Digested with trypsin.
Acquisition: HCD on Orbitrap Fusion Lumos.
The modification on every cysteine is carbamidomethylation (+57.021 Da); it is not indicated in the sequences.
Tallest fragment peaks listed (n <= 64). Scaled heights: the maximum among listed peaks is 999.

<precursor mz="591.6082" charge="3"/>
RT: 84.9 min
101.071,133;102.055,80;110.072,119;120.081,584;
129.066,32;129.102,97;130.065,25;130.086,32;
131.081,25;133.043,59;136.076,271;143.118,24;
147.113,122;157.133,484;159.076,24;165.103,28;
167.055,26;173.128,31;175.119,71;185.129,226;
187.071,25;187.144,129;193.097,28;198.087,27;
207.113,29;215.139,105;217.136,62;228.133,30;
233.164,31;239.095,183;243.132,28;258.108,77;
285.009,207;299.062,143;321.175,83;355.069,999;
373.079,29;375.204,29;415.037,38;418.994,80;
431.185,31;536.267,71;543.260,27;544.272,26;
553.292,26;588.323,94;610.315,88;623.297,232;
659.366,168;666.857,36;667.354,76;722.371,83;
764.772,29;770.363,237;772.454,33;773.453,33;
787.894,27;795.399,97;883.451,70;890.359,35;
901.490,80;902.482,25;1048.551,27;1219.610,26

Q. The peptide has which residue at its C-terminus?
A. K, that is, lysine.

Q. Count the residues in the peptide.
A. It has 17 residues.

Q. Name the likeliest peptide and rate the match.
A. SGQSALCDALFSSQSSK
Conf.: 0.99

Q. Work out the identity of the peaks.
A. 147.113 (y1) | 321.175 (y3) | 536.267 (y5) | 623.297 (y6) | 770.363 (y7) | 883.451 (y8) | 431.185 (b5) | 544.272 (b6) | 890.359 (b9) | 129.102 (y1-H2O) | 130.086 (y1-NH3) | 101.071 (immonium Q) | 120.081 (immonium F) | 133.043 (immonium C(cam))

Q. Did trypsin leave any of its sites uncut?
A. No, none.

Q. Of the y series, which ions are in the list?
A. y1, y3, y5, y6, y7 and y8.

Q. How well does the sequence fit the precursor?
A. From the calculated m/z, 591.6088, an error of -1.1 ppm follows.

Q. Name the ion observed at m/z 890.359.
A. The signal at m/z 890.359 is annotated b9: the first 9 residues (SGQSALCDA), charge 1+.